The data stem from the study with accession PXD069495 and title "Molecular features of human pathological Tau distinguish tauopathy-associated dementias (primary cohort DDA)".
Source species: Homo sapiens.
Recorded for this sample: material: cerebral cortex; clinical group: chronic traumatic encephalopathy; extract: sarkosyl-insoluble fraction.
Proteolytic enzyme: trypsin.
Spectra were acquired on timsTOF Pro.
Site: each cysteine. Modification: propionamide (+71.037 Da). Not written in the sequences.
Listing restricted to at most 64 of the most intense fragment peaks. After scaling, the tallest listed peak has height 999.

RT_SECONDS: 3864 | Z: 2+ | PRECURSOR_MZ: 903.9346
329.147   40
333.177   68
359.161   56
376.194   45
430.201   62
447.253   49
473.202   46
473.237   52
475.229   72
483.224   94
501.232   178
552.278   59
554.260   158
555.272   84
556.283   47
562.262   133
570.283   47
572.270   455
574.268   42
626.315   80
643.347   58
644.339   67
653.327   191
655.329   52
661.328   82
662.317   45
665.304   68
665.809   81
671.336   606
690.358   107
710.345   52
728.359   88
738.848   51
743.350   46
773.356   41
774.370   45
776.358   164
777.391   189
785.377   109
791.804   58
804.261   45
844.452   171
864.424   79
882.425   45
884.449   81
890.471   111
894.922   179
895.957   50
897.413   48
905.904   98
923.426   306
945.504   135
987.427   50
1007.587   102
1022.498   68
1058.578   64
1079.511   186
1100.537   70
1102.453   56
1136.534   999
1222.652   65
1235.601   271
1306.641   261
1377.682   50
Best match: GGVDTAAVGGVFDVSNADR
Estimated confidence: very high
Modified residues: none | Molecular formula: C75H119N23O29 | Calculated monoisotopic mass: 1805.8544 Da | Precursor mass error: +0.1 ppm | Explained intensity: 65% | Backbone bonds with an ion: 12 of 18 | Observed mass: 1805.855 Da | Peptide ends: one end was not made by the enzyme
Marked peaks:
y4	475.229
y5	562.262
y6	661.328
y7	776.358
y8	923.426
y9	1022.498
y10	1079.511
y11	1136.534
y12	1235.601
y13	1306.641
y14	1377.682
b4	329.147
b5	430.201
b6	501.232
b7	572.270
b8	671.336
b9	728.359
b10	785.377
b11	884.449
b6-H2O	483.224
b7-H2O	554.260
b8-H2O	653.327
b9-H2O	710.345
a6	473.237
a8	643.347
parent-H2O++	894.922